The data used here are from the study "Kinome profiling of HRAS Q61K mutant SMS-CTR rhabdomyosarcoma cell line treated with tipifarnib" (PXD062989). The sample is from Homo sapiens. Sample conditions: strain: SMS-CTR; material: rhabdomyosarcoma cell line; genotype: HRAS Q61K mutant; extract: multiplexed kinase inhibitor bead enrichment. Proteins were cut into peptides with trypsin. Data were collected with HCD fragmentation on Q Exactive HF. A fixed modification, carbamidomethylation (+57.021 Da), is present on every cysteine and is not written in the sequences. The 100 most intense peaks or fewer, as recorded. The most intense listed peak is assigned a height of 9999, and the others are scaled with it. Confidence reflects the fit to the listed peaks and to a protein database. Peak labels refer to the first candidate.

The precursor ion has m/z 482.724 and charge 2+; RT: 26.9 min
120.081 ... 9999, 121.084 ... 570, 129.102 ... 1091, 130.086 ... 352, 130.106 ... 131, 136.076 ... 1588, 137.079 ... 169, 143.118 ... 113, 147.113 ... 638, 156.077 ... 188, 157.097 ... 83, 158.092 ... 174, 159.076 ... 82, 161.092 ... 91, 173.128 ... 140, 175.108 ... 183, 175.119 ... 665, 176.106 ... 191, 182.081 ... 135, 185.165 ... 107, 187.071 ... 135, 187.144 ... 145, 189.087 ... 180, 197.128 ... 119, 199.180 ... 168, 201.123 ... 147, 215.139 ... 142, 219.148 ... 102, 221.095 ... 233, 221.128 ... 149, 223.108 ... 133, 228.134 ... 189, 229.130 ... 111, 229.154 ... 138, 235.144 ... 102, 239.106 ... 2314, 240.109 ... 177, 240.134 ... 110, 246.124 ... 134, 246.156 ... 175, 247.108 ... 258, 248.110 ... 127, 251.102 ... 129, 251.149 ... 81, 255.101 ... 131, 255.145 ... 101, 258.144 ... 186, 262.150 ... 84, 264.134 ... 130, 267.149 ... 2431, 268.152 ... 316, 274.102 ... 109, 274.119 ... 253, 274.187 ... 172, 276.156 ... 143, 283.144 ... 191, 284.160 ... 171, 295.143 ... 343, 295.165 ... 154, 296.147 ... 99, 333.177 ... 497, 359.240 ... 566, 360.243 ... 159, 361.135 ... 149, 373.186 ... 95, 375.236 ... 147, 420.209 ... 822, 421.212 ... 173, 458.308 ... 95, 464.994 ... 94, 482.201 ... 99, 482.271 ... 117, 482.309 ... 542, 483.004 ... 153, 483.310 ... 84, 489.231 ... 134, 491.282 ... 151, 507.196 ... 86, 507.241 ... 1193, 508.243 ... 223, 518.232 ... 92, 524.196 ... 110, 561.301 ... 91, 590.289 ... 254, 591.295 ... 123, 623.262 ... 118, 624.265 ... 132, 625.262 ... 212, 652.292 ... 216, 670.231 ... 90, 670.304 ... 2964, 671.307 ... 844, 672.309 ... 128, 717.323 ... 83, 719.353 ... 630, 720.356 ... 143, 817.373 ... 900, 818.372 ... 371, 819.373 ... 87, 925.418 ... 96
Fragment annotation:
mz,ion
147.11,y1+ +K
276.16,y2+ +E
333.18,y3+ +G
420.21,y4+ +S
507.24,y5+ +S
670.30,y6+ +Y
817.37,y7+ +F
295.14,b2+ +FF
129.10,y1-H2O+
130.09,y1-NH3+
258.14,y2-H2O+
489.23,y5-H2O+
652.29,y6-H2O+
267.15,a2+
159.08,internal-GE-CO
187.07,internal-GE
223.11,internal-YS-CO
251.10,internal-YS
274.10,internal-SGE
361.14,internal-SSGE
120.08,F immonium
136.08,Y immonium
121.08,F immonium M+1
130.11,y1-H2O+ M+1
137.08,Y immonium M+1
268.15,a2+ M+1
296.15,b2+ M+1
421.21,y4+ M+1
508.24,y5+ M+1
671.31,y6+ M+1
672.31,y6+ M+2
818.37,y7+ M+1
819.37,y7+ M+2
Leading candidate: FFYSSGEK
Confidence: very high, 99%
Runners-up: nothing close
Mods: none; Elemental formula: C46H61N9O14; Calculated monoisotopic mass: 963.4338 Da; Cleavage: one end was not made by the enzyme